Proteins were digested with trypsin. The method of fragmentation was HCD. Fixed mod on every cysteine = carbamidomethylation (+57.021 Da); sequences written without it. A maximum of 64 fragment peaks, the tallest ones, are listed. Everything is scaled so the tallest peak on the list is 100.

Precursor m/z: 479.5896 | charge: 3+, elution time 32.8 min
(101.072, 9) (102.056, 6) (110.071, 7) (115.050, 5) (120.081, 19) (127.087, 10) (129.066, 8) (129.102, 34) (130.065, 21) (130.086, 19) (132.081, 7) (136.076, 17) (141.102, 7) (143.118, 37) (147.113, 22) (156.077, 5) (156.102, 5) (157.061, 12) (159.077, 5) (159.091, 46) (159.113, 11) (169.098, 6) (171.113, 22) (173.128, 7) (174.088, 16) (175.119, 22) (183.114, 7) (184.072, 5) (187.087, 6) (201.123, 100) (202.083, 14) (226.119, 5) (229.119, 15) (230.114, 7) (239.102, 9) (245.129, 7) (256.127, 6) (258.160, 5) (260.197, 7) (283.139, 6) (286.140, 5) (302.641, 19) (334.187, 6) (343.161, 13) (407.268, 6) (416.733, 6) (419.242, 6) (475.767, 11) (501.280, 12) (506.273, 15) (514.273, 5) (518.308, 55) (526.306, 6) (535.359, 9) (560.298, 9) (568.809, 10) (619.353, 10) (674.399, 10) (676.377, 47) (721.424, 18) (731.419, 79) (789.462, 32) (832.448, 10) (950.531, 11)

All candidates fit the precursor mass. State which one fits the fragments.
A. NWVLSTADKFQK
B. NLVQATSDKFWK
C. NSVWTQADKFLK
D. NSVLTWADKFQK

C fits best. Tally of matched b and y ions: 2 for A, 2 for B, 9 for C and 3 for D.

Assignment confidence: secure
Ions assigned: 159.091 = imm(W) | 129.102 = y1-H2O | 147.113 = y1 | 120.081 = imm(F) | 130.086 = y1-NH3 | 721.424 = y6 | 174.088 = a2 | 202.083 = b2 | 950.531 = y8 | 475.767 = y8^2+ | 568.809 = y9^2+ | 535.359 = y4 | 101.072 = imm(Q) | 560.298 = y9-NH3^2+ | 260.197 = y2 | 283.139 = b3-H2O | 416.733 = y7-NH3^2+ | 407.268 = y3 | 184.072 = b2-H2O
Probable co-eluting peptide: DLGGVPFVR (2+), giving 175.119 = y1 | 229.119 = b2 | 286.140 = b3 | 343.161 = b4 | 518.308 = y4 | 674.399 = y6 | 731.419 = y7